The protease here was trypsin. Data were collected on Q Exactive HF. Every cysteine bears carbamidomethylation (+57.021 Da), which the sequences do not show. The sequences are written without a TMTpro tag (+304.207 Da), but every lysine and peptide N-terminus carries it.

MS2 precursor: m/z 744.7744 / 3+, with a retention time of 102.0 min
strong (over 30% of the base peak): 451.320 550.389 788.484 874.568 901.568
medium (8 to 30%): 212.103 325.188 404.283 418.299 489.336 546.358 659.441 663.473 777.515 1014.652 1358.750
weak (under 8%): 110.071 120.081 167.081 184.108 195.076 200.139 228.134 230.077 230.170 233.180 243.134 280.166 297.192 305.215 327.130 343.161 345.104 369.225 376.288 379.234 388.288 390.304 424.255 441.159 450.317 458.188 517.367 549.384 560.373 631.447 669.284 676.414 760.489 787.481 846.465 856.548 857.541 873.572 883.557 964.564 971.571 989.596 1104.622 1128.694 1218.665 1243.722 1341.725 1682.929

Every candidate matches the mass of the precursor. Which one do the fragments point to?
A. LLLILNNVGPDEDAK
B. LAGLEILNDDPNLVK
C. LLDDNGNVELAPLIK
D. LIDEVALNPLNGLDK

It is B, LAGLEILNDDPNLVK.

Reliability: secure, 99%
Ion assignments: 184.108 = internal PN-CO, 200.139 = internal LN-CO, 212.103 = internal PN, 228.134 = internal LN, 230.077 = internal ND, 243.134 = internal LE, 305.215 = intact tag, 325.188 = internal PNL, 327.130 = internal DPN, 343.161 = internal LND, 345.104 = internal NDD, 390.304 = a1, 418.299 = b1, 424.255 = internal PNLV, 451.320 = y1, 458.188 = internal LNDD, 489.336 = b2, 546.358 = b3, 550.389 = y2, 631.447 = a4, 659.441 = b4, 663.473 = y3, 760.489 = y4-NH3, 777.515 = y4, 788.484 = b5, 857.541 = y5-NH3, 873.572 = a6, 874.568 = y5, 883.557 = b6-H2O, 901.568 = b6, 989.596 = y6, 1014.652 = b7, 1104.622 = y7, 1128.694 = b8, 1218.665 = y8, 1243.722 = b9, 1341.725 = b10-NH3, 1358.750 = b10, 1682.929 = b13